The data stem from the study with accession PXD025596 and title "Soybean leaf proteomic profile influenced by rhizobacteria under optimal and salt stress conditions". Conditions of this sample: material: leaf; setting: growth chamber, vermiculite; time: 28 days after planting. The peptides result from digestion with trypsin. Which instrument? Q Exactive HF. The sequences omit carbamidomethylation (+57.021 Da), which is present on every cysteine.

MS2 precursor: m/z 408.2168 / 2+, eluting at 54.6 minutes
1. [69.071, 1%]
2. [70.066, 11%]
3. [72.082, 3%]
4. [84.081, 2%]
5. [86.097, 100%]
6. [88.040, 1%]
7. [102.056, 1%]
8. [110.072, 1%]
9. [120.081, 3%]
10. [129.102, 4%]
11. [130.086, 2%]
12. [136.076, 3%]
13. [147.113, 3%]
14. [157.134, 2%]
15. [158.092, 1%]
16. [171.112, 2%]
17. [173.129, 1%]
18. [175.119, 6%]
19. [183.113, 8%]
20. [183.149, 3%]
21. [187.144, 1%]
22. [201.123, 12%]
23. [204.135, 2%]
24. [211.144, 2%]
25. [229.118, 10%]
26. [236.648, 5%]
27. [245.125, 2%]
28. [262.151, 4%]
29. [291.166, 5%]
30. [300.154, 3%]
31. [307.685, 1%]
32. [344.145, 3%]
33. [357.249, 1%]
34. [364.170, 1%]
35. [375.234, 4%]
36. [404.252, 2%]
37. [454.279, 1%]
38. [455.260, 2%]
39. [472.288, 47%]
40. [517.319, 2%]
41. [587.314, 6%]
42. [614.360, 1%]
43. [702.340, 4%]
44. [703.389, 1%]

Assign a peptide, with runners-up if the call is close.
LDDPISR (0.99)

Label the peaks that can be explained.
175.119 -> y1, 262.151 -> y2, 375.234 -> y3, 472.288 -> y4, 236.648 -> y4(2+), 587.314 -> y5, 702.340 -> y6, 229.118 -> b2, 344.145 -> b3, 158.092 -> y1-NH3, 245.125 -> y2-NH3, 454.279 -> y4-H2O, 455.260 -> y4-NH3, 201.123 -> a2, 183.149 -> int(PI-CO), 211.144 -> int(PI), 70.066 -> Imm-P, 86.097 -> Imm-L/I, 88.040 -> Imm-D

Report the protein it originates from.
Embryo-specific protein ATS3B (LOC100499779, C6SWF6), residues 85 to 91 (not unique: other genes encoding it, 3).

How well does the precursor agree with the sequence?
Calculated m/z: 408.2165; error: +0.7 ppm.

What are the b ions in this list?
b2 and b3.